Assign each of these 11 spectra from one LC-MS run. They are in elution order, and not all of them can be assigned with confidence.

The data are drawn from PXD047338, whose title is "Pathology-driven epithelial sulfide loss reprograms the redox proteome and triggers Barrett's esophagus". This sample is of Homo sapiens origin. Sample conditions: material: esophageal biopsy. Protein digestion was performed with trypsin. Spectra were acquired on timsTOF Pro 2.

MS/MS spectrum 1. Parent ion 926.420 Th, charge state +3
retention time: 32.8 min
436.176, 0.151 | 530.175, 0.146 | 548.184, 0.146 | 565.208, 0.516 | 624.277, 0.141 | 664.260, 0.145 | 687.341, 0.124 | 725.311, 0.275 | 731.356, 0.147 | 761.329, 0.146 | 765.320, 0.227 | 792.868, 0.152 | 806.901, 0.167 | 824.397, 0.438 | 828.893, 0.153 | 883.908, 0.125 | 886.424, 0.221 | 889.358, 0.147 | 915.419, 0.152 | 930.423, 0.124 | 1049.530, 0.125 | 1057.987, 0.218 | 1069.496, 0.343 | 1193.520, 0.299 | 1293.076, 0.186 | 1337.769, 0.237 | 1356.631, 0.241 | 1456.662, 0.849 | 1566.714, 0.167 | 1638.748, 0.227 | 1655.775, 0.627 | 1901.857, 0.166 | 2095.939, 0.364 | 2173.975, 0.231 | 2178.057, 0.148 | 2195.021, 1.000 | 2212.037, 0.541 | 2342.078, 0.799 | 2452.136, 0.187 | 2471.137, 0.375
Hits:
1. AHQTGETVTGSGTQTQAGATQTVEQDSS | 90%
PTMs: none
Matched intensity: 65%
Fragment assignments: y4 = 436.176, y5-NH3 = 548.184, y5 = 565.208, b6 = 624.277, b7 = 725.311, y7 = 765.320, b16 2+ = 792.868, b8 = 824.397, b19-NH3 2+ = 883.908, b11 = 1069.496, y12 = 1193.520, b26 2+ = 1293.076, b15 = 1456.662, b16-H2O = 1566.714, b17-NH3 = 1638.748, b17 = 1655.775, b22-H2O = 2095.939, b23-H2O = 2195.021, b24 = 2342.078, b25-H2O = 2452.136

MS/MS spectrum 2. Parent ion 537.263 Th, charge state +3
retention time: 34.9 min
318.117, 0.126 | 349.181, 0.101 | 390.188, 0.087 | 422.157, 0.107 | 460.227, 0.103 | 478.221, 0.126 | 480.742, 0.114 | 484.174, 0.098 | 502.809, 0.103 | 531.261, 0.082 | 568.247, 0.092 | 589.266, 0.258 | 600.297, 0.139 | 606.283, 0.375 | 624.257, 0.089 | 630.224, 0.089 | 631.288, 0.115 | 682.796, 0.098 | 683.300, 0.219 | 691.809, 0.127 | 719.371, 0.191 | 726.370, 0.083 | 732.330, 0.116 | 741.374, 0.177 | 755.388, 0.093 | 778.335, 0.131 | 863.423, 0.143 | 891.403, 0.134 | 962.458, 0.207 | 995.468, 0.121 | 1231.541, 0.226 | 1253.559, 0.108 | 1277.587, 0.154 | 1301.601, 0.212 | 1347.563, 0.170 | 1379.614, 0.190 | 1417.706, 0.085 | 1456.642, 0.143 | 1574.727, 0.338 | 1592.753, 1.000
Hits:
1. KVEQDPGLLQESSR with an aluminium ion in place of three protons (+23.958 Da) (unlocalised) | 90%
Fragment assignments: y3 = 349.181, y4 = 478.221, precursor-H2O 3+ = 531.261, y5-NH3 = 589.266, y5 = 606.283, b5 = 624.257, y12-H2O 2+ = 682.796, y12-NH3 2+ = 683.300, y12 2+ = 691.809, y6 = 719.371, y13-H2O 2+ = 732.330, b7 = 778.335, a8 = 863.423, b8 = 891.403, y11 = 1253.559

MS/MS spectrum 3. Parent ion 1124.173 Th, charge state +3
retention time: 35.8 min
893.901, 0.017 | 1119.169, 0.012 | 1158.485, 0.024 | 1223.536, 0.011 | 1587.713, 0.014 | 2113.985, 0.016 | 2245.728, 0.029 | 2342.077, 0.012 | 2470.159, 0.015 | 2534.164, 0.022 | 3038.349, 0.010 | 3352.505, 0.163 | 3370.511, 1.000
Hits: none found

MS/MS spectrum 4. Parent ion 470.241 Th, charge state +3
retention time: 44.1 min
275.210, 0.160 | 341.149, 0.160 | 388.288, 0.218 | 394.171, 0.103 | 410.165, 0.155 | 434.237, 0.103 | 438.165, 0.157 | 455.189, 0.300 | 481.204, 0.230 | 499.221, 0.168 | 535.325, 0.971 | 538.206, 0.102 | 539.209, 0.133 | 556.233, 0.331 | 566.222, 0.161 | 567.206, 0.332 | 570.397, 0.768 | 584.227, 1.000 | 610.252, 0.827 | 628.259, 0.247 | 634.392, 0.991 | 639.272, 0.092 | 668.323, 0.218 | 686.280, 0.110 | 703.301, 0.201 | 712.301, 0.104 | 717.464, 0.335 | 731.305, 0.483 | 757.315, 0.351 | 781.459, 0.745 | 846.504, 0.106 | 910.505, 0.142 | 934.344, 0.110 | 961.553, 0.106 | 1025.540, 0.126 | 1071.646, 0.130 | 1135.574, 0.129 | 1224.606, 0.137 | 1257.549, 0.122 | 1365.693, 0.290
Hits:
1. T(-h2o)TAENEFVM(ox)LKK | 30%
2. TT(-h2o)AENEFVM(ox)LKK | 30%
3. TTAE(-h2o)NEFVM(ox)LKK | 25%
Fragment assignments (first sequence): y2 = 275.210, y3 = 388.288, b5-H2O = 481.204, b5 = 499.221, y4 = 535.325, y5-CH4SO = 570.397, b6-H2O = 610.252, b6 = 628.259, y5 = 634.392, y6-CH4SO = 717.464, b7-H2O = 757.315, y6 = 781.459, y7-CH4SO = 846.504, y7 = 910.505, y9-H2O = 1135.574, y10 = 1224.606

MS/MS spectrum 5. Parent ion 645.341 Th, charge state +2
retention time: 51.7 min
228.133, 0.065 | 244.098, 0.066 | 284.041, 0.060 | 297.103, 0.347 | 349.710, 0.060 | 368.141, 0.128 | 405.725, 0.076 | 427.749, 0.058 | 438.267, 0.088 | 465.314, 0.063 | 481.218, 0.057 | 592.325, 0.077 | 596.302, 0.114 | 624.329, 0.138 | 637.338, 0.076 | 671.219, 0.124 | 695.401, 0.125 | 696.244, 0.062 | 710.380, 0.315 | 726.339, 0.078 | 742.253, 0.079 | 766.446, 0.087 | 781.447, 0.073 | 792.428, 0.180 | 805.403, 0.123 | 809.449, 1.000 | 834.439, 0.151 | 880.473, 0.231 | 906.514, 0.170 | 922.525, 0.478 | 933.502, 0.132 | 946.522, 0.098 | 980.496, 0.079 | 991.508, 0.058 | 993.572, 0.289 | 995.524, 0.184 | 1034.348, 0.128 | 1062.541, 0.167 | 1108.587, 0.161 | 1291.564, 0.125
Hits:
1. INEKPQVIADY | 99%
PTMs: none
Matched intensity: 61%
Fragment assignments: b2 = 228.133, y2 = 297.103, y3 = 368.141, internal PQVI = 438.267, y4 = 481.218, internal PQVIAD = 624.329, b6 = 710.380, a7 = 781.447, b7-NH3 = 792.428, y7 = 805.403, b7 = 809.449, b8 = 922.525, y8 = 933.502, b9 = 993.572, y9 = 1062.541, b10 = 1108.587

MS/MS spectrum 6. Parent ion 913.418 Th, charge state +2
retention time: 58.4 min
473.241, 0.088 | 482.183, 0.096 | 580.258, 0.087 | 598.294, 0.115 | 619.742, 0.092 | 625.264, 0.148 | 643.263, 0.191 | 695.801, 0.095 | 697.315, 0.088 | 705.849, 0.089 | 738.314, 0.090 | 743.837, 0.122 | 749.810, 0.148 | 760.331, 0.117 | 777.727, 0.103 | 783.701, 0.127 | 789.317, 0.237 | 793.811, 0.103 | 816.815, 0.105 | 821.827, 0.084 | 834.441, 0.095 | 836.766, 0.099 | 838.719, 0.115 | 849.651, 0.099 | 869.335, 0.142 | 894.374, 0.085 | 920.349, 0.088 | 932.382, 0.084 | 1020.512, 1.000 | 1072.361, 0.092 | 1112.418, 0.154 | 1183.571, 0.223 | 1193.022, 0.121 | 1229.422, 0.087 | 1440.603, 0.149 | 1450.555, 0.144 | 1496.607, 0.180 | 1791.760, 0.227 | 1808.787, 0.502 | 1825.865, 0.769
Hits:
1. EGGGN(deam)NLYGEEM(ox)VQALK | 60%
2. EGGGNN(deam)LYGEEM(ox)VQALK | 15%
Fragment assignments (first sequence): y8-H2O 2+ = 473.241, b7-H2O = 625.264, b7 = 643.263, y12 2+ = 705.849, b8-NH3 = 789.317, y7 = 834.441, y9 = 1020.512, y10 = 1183.571

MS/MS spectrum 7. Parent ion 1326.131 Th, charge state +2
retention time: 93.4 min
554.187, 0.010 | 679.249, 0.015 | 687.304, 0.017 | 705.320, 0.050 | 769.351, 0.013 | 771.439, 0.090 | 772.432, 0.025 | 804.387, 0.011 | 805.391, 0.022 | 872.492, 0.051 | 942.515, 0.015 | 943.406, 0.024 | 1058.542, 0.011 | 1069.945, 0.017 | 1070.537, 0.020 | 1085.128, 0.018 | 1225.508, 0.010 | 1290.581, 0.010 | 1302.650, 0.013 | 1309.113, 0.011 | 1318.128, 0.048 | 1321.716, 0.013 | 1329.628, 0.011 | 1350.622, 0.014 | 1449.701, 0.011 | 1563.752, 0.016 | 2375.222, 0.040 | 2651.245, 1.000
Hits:
1. EFSNQVVGQVNVEM(diox)DATPGIDLTR | 40%
Fragment assignments: b6-H2O = 687.304, b6 = 705.320, y7 = 771.439, b7 = 804.387, y8 = 872.492, y10 = 1058.542, b10-H2O = 1070.537, y12 = 1350.622, y13 = 1449.701, y14 = 1563.752

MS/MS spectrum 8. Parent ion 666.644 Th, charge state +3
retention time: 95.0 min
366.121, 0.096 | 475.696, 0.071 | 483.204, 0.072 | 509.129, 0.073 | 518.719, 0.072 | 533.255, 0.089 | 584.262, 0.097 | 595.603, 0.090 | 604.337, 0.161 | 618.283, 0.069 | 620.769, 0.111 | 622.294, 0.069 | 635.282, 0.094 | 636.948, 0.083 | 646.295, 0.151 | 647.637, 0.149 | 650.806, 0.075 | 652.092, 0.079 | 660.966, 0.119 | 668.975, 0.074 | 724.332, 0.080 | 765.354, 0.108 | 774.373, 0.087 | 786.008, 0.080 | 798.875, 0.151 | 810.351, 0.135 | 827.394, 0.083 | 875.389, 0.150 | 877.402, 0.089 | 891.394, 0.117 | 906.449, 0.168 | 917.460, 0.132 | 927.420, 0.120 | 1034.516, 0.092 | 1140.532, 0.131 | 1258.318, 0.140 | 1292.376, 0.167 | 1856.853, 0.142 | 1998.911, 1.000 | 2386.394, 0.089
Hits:
1. DTANWLEINPDTGAISTR and an aluminium ion in place of three protons (+23.958 Da), position not fixed by the fragments | 40%
Fragment assignments: y6 = 604.337, precursor-NH3 3+ = 660.966, y14 2+ = 798.875, y9 = 917.460

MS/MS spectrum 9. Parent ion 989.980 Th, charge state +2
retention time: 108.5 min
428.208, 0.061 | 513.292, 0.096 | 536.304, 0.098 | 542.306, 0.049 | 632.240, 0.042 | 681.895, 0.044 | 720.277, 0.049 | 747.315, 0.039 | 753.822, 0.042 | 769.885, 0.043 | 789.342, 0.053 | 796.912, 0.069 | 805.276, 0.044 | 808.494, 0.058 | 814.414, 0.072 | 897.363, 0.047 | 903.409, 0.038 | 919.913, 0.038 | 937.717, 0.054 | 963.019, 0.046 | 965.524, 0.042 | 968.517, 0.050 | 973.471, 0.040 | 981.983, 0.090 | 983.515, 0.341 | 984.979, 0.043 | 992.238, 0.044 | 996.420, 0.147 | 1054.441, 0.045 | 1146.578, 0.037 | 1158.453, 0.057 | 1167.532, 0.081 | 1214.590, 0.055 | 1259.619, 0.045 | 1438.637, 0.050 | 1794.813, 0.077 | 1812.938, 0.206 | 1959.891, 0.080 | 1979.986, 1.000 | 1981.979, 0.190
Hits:
1. IAQDLEM(diox)YGINYFEIK | 40%
Fragment assignments: b4 = 428.208, y4 = 536.304, y8 = 983.515, b8 = 996.420, y9 = 1146.578, y11 = 1438.637, y14 = 1794.813

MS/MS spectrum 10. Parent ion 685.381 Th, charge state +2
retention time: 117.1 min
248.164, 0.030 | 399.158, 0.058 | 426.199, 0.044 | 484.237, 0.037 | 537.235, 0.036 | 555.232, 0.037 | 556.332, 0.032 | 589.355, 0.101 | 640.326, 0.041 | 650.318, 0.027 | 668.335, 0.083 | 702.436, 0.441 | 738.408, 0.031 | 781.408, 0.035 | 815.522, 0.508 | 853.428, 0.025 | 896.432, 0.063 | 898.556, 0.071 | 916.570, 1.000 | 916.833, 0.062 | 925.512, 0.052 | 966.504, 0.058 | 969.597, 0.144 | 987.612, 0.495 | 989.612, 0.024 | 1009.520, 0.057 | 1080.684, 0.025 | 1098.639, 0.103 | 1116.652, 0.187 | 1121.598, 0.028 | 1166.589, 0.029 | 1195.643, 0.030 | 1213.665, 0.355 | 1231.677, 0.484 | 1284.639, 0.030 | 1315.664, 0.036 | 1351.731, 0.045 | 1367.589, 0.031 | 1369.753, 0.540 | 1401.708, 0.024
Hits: unidentified

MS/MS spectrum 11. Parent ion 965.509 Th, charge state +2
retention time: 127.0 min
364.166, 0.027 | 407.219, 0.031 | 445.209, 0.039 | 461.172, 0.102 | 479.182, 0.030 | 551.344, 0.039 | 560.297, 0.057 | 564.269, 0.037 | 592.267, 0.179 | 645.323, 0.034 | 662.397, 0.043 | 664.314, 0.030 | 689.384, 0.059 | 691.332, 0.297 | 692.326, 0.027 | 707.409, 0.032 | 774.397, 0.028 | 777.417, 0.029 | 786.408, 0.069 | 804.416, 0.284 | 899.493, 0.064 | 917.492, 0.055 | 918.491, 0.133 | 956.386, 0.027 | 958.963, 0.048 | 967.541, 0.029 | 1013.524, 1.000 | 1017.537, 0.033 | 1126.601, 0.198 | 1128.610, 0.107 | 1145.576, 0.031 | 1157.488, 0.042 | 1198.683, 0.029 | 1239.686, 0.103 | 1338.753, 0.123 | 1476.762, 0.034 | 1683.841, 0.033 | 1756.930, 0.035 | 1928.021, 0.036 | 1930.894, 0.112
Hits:
1. DLSM(diox)IVLLPNEIDGLQK | 35%
Fragment assignments: b4-H2O = 461.172, b4 = 479.182, y5 = 560.297, a5 = 564.269, b5 = 592.267, b6 = 691.332, b7-H2O = 786.408, b7 = 804.416, b8-H2O = 899.493, b8 = 917.492, y9 = 1013.524, y10 = 1126.601, b10 = 1128.610, y11 = 1239.686, y12 = 1338.753